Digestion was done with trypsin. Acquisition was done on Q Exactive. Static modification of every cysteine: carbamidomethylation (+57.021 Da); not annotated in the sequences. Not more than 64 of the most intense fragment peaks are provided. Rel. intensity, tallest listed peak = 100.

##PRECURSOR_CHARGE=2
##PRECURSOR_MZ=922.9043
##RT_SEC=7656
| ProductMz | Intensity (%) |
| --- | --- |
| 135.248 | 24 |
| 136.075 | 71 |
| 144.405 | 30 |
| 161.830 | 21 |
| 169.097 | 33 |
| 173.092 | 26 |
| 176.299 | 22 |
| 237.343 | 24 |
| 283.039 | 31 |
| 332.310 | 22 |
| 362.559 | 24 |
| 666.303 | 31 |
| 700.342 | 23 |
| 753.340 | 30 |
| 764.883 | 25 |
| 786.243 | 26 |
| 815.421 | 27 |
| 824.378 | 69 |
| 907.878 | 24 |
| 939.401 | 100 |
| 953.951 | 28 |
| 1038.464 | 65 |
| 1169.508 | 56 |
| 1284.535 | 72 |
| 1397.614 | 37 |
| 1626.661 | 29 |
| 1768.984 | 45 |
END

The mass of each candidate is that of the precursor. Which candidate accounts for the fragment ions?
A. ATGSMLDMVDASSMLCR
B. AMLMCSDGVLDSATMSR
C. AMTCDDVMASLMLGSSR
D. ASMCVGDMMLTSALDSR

Choice A (ATGSMLDMVDASSMLCR). Ion types: b and y; matched: 9 for A, 0 for B, 0 for C and 0 for D.

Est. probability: 99%
Peaks accounted for: 173.092 b2+ | 666.303 y5+ | 753.340 y6+ | 824.378 y7+ | 939.401 y8+ | 1038.464 y9+ | 1169.508 y10+ | 1284.535 y11+ | 1397.614 y12+